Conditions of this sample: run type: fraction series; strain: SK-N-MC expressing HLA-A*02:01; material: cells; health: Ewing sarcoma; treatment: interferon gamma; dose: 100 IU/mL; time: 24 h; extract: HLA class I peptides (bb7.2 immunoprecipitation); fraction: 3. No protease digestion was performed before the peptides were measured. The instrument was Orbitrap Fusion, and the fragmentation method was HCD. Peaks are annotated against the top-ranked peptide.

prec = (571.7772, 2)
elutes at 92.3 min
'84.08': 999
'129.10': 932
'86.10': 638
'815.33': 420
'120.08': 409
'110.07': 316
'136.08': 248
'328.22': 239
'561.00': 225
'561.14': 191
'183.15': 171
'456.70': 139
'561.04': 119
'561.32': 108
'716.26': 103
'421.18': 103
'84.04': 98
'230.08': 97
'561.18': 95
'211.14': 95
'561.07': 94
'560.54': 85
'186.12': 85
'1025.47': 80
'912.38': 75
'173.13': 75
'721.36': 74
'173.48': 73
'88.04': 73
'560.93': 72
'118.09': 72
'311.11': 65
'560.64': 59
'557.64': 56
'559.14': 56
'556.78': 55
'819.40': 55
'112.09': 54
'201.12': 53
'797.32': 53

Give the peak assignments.
y1 +V (118.09), y3 +PI (328.22), b2 +YM[Oxidation] (311.11), b5 +FEE (716.26), b6 +V (815.33), b7 +P (912.38), b8 +I (1025.47), b6-H2O (797.32), E-H2O immonium (84.04), L/I immonium (86.10), F immonium (120.08), Y immonium (136.08)

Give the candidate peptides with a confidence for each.
YM[Oxidation]FEEVPIV
Posterior probability: 99%
Runners-up: n/a

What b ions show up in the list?
b2, b5, b6, b7 and b8.

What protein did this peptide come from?
Eukaryotic translation initiation factor 3 subunit H (EIF3H, O15372), residues 196 to 204.